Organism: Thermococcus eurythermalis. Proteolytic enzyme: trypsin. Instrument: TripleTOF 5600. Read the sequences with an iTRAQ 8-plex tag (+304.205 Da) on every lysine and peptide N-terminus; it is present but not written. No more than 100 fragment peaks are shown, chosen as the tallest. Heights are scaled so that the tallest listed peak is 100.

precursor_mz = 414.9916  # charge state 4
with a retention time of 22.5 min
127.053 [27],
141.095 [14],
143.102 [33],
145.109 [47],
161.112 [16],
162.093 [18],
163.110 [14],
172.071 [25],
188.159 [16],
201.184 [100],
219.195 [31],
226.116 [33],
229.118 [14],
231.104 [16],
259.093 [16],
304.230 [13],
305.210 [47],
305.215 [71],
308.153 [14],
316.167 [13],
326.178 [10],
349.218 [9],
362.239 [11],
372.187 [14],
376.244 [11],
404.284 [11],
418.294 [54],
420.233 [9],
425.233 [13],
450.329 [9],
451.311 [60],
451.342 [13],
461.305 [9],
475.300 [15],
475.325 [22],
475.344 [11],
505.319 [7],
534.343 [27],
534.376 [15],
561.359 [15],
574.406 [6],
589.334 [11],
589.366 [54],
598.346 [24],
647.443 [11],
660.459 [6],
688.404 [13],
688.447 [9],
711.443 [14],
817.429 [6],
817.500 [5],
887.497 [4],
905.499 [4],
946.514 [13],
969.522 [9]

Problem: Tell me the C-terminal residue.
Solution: K = lysine.

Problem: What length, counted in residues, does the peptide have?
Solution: Peptide length = 9 residues.

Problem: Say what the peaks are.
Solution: 305.215 whole tag | 418.294 b1 | 451.311 y1 | 475.325 b2 | 561.359 a3 | 589.366 b3 | 598.346 y2 | 647.443 y3-CH4SO | 688.447 b4 | 711.443 y3 | 817.500 b5 | 946.514 b6 | 969.522 y5

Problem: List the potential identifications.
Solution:
  IGNVEELM(ox)K (high)

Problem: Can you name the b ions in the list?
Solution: b1, b2, b3, b4, b5 and b6.

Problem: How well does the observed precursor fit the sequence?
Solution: Error -0.3 ppm vs. calculated m/z 414.9917.